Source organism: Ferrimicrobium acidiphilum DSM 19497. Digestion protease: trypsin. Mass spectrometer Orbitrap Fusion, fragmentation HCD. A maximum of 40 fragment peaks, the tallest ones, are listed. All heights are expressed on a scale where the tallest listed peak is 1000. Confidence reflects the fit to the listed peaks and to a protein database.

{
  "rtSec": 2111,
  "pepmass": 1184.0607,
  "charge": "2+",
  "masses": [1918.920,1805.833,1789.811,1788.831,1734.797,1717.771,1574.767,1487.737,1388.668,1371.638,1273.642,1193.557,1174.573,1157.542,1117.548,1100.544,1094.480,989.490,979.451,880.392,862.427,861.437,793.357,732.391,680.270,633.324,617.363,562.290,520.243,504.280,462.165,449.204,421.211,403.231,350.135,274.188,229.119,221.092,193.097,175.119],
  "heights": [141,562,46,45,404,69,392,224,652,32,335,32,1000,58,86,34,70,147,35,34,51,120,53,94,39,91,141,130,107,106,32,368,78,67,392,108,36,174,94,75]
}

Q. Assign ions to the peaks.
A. 175.12 y1; 193.10 a2; 221.09 b2; 229.12 EV internal; 274.19 y2; 350.14 b3; 403.23 y3; 421.21 a4; 449.20 b4; 462.17 C(cam)SVD internal; 504.28 y4; 562.29 b5; 617.36 y5; 633.32 b6; 732.39 y6; 793.36 b7; 861.44 y7; 880.39 b8; 979.45 b9; 989.49 y8; 1094.48 b10; 1117.55 y9; 1157.54 y10-17; 1174.57 y10; 1193.56 b11; 1273.64 y11; 1371.64 y12-17; 1388.67 y12; 1487.74 y13; 1574.77 y14; 1717.77 y15-17; 1734.80 y15; 1805.83 y16; 1918.92 y17

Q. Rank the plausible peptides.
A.
1) GYEVIAC(cam)SVDVGQQEDLTEVR [very high]

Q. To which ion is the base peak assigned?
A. The ion y10 accounts for m/z 1174.573: the last 10 residues (GQQEDLTEVR), charge 1+.